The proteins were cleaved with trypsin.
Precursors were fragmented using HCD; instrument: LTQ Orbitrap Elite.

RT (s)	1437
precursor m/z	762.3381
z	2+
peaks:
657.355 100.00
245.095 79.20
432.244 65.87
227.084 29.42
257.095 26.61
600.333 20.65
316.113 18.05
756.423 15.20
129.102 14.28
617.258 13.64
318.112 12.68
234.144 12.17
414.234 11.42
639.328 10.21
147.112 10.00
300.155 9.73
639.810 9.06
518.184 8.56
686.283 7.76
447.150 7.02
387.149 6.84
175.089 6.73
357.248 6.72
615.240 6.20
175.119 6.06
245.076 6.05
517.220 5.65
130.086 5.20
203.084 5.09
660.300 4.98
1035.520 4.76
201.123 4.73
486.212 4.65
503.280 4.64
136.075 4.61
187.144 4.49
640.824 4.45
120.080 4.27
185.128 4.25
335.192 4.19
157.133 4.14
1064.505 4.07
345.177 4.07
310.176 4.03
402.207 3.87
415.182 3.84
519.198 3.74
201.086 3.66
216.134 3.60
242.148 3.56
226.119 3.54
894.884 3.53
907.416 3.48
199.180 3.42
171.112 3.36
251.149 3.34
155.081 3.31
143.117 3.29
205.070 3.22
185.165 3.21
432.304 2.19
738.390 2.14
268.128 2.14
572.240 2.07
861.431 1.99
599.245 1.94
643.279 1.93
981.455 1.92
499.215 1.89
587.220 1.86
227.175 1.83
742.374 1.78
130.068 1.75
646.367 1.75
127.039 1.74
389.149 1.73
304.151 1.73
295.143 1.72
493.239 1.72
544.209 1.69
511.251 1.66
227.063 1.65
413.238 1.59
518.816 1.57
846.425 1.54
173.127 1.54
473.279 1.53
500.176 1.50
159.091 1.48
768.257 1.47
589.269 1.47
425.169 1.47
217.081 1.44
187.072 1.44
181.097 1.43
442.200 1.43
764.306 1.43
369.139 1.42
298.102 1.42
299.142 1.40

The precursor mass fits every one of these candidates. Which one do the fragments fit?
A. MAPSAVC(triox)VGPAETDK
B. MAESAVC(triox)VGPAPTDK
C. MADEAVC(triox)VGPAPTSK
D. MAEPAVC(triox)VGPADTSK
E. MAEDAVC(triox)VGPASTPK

C.

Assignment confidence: probable, 90%
Ion assignments: 129.102 -> y1-H2O, 130.086 -> y1-NH3, 143.117 -> internal AV-CO, 147.112 -> y1, 155.081 -> internal GP, 171.112 -> internal AV, 175.089 -> a2, 187.072 -> internal AD, 201.086 -> internal EA, 203.084 -> b2, 216.134 -> y2-H2O, 217.081 -> internal DE-CO, 226.119 -> internal GPA, 234.144 -> y2, 245.076 -> internal DE, 298.102 -> internal ADE-H2O, 300.155 -> internal EAV, 316.113 -> internal ADE, 318.112 -> b3, 335.192 -> y3, 387.149 -> internal ADEA, 414.234 -> y4-H2O, 415.182 -> internal DEAV, 432.244 -> y4, 447.150 -> b4, 500.176 -> b5-H2O, 503.280 -> y5, 599.245 -> b6-H2O, 600.333 -> y6, 617.258 -> b6, 657.355 -> y7, 756.423 -> y8, 768.257 -> b7, 907.416 -> y9